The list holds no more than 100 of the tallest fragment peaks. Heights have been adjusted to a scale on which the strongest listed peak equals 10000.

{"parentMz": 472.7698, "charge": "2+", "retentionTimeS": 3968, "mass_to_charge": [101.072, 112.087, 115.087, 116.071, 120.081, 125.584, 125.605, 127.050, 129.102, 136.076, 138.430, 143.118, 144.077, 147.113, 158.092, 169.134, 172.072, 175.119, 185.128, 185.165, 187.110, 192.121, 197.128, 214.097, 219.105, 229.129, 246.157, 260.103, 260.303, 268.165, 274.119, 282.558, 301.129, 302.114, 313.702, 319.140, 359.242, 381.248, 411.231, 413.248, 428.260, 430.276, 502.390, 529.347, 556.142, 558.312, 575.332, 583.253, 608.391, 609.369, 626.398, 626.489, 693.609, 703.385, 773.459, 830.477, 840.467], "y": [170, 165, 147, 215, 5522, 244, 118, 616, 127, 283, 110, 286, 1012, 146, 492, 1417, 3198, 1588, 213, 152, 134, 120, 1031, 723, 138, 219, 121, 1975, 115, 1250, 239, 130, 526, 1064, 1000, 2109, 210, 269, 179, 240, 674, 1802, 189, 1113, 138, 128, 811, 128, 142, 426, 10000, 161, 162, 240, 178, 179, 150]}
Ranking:
- NGFPVALAR [0.99]
Modified residues: none; Calculated monoisotopic mass: 943.5240 Da; Precursor mass error: +1.2 ppm; Matched intensity: 79%; Backbone bonds with an ion: 7 of 8; Taxon: Homo sapiens; Observed mass: 943.525 Da; Stretches of unproven order: N1-G2
What each peak is:
175.119  y1
246.157  y2
359.242  y3
430.276  y4
529.347  y5
626.398  y6
313.702  y6²⁺
773.459  y7
172.072  b2
319.140  b3
158.092  y1-NH3
229.129  y2-NH3
413.248  y4-NH3
609.369  y6-NH3
301.129  b3-H2O
302.114  b3-NH3
144.077  a2
169.134  internal PV-CO
185.128  internal AL
197.128  internal PV
268.165  internal PVA
381.248  internal PVAL
112.087  imm(R-NH3)
120.081  imm(F)

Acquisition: The study covers Mycobacterium tuberculosis and Homo sapiens. Sample conditions: extract: FASP tryptic digest. The protease here was trypsin. Fragmentation was carried out by HCD, with Q Exactive as the instrument.